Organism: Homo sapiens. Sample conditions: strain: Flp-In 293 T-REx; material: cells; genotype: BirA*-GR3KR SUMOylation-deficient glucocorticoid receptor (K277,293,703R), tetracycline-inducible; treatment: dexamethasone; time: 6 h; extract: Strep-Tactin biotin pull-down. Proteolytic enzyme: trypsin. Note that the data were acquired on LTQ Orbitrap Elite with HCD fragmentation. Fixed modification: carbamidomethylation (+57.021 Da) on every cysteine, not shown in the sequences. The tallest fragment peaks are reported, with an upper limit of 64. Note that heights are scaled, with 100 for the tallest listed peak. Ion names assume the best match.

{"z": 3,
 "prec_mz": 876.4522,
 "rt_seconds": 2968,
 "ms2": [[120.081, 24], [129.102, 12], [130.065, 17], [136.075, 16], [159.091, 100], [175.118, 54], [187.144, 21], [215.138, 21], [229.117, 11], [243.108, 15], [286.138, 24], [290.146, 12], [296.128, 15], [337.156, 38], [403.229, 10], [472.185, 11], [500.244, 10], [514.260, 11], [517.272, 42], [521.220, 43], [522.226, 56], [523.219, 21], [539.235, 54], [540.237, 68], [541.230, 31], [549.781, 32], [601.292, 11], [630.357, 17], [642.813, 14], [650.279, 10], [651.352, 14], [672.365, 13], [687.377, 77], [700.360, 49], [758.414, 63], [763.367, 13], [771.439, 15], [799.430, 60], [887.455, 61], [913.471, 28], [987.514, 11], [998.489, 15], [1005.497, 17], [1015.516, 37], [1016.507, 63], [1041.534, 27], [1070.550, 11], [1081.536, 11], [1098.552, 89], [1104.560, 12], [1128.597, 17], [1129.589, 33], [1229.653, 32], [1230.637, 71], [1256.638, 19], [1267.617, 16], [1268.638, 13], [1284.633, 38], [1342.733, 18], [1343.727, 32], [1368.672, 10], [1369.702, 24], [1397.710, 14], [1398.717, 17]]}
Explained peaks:
175.118	y1
290.146	y2
403.229	y3
517.272	y4
630.357	y5
687.377	y6
758.414	y7
887.455	y8
1015.516	y9
1128.597	y10
1229.653	y11
1342.733	y12
514.260	b4
601.292	b5
700.360	b6
799.430	b7
913.471	b8
1041.534	b9
1098.552	b10
549.781	b10²⁺
1284.633	b11
642.813	b11²⁺
1397.710	b12
500.244	y4-NH3
998.489	y9-NH3
120.081	b2-NH3²⁺
1081.536	b10-NH3
1267.617	b11-NH3
672.365	a6
771.439	a7
1070.550	a10
1256.638	a11
187.144	internal IT-CO
215.138	internal IT
229.117	internal VE
243.108	internal NQ
159.091	immonium W
1343.727	y12 M+1
1398.717	b12 M+1
What it could be: {"RVEESVVNQGWITLQEAGINLDR as its M+1 isotope": 0.55, "RVEESVVNQGWITLQ(deam)EAGINLDR": 0.30}
The extra dalton could be deamidation or an isotope peak.
Protein match: Bifunctional ligase/repressor BirA (birA, P06709)
Residues: 213-235
Neutral mass: 2626.335 Da (M+1 peak)